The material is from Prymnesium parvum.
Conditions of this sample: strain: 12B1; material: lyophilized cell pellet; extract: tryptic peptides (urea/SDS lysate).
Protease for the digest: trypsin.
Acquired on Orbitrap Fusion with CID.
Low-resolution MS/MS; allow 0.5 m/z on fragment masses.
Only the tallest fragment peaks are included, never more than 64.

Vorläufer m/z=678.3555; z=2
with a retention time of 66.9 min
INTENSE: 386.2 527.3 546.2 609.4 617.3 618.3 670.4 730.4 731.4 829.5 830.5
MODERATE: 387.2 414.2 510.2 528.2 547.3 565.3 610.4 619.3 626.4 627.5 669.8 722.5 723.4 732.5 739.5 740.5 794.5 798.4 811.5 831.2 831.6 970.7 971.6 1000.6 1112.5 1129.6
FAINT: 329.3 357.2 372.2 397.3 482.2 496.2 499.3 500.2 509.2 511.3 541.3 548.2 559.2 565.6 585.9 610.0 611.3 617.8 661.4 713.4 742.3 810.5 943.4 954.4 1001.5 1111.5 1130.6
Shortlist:
1. LNEGIVIAC(+57.02)GPGR (prob. 0.99)
PTMs: carbamidomethylation on C9
Chemical formula: C57H98N18O18S
Calculated monoisotopic mass: 1354.7027 Da
Backbone bonds with an ion: 7 of 12
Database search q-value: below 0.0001
Source protein: 10 kDa chaperonin (AB1Y20_008404, A0AB34IQD4)
Taxon: Prymnesium parvum
Precursor neutral mass: 1354.696 Da
Residues the ladder does not order: L1-E3, G10-R13
Peak assignments: 386.2 = y4+; 546.2 = y5+ +C(+57.02); 617.3 = y6+ +A; 730.4 = y7+ +I; 829.5 = y8+ +V; 357.2 = b3+ +LNE; 414.2 = b4+ +G; 527.3 = b5+ +I; 626.4 = b6+ +V; 739.5 = b7+ +I; 810.5 = b8+ +A; 970.7 = b9+ +C(+57.02); 713.4 = y7-NH3+; 1111.5 = y11-NH3+; 397.3 = b4-NH3+; 509.2 = b5-H2O+; 510.2 = b5-NH3+; 609.4 = b6-NH3+; 722.5 = b7-NH3+; 499.3 = a5+; 329.3 = y3+ or a3+; 511.3 = b5-NH3+ isotope